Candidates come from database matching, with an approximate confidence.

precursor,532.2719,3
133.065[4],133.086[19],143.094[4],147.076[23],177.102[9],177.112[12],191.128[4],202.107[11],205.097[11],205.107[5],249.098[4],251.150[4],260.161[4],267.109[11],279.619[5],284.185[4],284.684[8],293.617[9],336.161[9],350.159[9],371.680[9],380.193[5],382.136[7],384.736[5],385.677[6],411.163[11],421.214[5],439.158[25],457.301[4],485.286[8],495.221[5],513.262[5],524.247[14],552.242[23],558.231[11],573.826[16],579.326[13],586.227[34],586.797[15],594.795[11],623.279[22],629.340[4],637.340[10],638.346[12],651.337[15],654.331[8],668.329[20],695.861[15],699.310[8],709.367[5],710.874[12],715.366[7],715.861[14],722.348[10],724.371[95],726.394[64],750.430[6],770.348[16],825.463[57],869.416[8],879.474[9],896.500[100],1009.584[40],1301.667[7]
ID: FGDEHLAVFRYLQ
Assignment confidence: very strong
Mods: none | Calculated monoisotopic mass: 1593.7940 Da | Mass error: -0.1 ppm | Explained intensity: 72% | Cleavages seen: 12 of 12 | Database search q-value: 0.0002 | Organism: Physcomitrium patens | Measured neutral mass: 1593.794 Da
Peak annotations:
mz,ion
147.08,y1
260.16,y2
579.33,y4
726.39,y5
825.46,y6
896.50,y7
1009.58,y8
573.83,y9^2+
638.35,y10^2+
695.86,y11^2+
724.37,y12^2+
205.10,b2
586.23,b5
293.62,b5^2+
699.31,b6
350.16,b6^2+
770.35,b7
385.68,b7^2+
869.42,b8
586.80,b10^2+
668.33,b11^2+
709.37,y5-NH3
879.47,y7-NH3
629.34,y10-H2O^2+
715.37,y12-H2O^2+
715.86,b12-H2O^2+
177.10,a2
558.23,a5
249.10,internal-EH-H2O
251.15,internal-HL
267.11,internal-EH
380.19,internal-EHL
382.14,internal-DEH
439.16,internal-GDEH
495.22,internal-DEHL

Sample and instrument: Sampled organism(s): Physcomitrium patens. Recorded for this sample: material: gametophore; extract: endogenous peptides. Sample preparation did not include digestion with a protease. The instrument was Q Exactive HF, and the fragmentation method was HCD.